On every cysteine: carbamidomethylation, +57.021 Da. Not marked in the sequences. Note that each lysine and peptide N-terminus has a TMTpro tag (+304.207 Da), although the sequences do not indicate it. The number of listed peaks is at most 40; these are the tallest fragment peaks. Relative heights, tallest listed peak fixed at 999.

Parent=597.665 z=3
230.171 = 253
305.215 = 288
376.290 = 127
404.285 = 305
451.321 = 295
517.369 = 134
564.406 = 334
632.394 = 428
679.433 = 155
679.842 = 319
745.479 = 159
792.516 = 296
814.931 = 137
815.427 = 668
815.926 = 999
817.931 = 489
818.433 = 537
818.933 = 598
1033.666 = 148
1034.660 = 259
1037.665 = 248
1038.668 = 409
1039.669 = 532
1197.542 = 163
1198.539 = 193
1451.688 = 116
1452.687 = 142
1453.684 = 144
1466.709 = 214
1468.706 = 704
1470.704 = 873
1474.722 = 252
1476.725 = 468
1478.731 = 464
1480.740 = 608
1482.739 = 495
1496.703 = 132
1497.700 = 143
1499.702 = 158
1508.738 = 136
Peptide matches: unknown
Neutral mass: 1789.973 Da

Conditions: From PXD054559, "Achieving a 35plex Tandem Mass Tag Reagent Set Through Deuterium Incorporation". The sample analysed here came from Homo sapiens. The sample: material: cells. Peptides were generated by digestion with trypsin. Fragmentation by HCD.